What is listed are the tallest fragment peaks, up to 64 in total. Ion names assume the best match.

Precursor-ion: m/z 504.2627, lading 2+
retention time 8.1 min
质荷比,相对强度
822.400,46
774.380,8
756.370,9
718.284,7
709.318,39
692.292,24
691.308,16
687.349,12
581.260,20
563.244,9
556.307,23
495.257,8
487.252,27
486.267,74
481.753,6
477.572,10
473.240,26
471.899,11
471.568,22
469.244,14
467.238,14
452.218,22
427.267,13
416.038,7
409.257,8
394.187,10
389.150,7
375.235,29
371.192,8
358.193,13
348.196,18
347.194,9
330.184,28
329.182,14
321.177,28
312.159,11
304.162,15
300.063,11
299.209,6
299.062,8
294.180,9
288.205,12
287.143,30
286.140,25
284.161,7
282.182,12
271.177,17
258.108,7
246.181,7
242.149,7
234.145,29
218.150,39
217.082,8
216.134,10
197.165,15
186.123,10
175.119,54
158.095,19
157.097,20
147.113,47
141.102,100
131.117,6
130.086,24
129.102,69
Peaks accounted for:
129.102 → y1-H2O
147.113 → y1
822.400 → y7
709.318 → y6
234.145 → y2
321.177 → y3
692.292 → y6-NH3
130.086 → y1-NH3
556.307 → b4
452.218 → y4
581.260 → y5
691.308 → y6-H2O
427.267 → b3
282.182 → b2-NH3
687.349 → b5
216.134 → y2-H2O
756.370 → b6-H2O
563.244 → y5-H2O
495.257 → precursor-H2O^2
774.380 → b6
371.192 → int. LQE
409.257 → b3-H2O
389.150 → int. QEM
299.209 → b2
Ranking:
1. K(+57.02)LQEMSSK (toss-up)
2. (+57.02)-KLQEMSSK (long shot)
The site of the modification is ambiguous.
Observed mass: 1006.511 Da

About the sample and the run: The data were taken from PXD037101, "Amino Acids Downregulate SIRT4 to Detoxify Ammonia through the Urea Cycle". The sample was sourced from Mus musculus. Experimental condition: material: liver; extract: carbamyl-lysine peptide immunoenrichment. The digesting enzyme was trypsin. Peptides were fragmented with HCD and the spectra were recorded on Orbitrap Fusion Lumos.